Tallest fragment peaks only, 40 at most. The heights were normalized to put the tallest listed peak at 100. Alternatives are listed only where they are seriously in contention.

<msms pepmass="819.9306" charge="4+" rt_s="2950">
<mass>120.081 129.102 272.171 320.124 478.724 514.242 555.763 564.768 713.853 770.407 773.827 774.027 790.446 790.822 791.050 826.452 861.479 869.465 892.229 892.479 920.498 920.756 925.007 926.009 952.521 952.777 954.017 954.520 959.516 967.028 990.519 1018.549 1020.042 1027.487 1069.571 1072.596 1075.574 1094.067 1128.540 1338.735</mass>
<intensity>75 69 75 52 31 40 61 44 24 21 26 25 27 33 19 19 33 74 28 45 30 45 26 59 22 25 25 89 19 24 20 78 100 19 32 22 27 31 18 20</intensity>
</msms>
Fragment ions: 1018.55 (y20^2), 869.47 (y17^2), 555.76 (b10-H2O^2), 926.01 (y18^2), 564.77 (b10^2), 514.24 (b9^2), 478.72 (b8^2), 790.45 (y15^2), 713.85 (b13^2), 1072.60 (y10), 770.41 (b14^2), 1338.74 (y12), 1027.49 (b9), 959.52 (y9), 1128.54 (b10)
Rank 1: MLHRSEMAATLGQLSAGIAHELNNSLGVLSR
Estimated probability: 90%
Modified residues: none | Chemical formula: C138H234N44O44S2 | Theoretical neutral mass: 3275.6867 Da | Precursor mass error: +2.0 ppm | Matched intensity: 36% | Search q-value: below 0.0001 | Source protein: histidine kinase (Amuc_0858, B2UQF6) | Protein positions: 159-189 | Taxon: Akkermansia muciniphila | Neutral mass: 3275.693 Da | Order not shown by the fragments: M1-A8, G12-Q13, S15-A16, G17-A19, H20-E21, N23-R31

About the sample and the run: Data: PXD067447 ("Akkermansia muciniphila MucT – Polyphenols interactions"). The sample analysed here came from Akkermansia muciniphila ATCC BAA-835. Sample conditions: strain: MucT (ATCC BAA-835); material: cells; medium: basal medium; treatment: vehicle control; time: 21 h. The protein sample was treated with trypsin for digestion. The peptide ions were fragmented by HCD; the mass spectrometer was Orbitrap Exploris 480.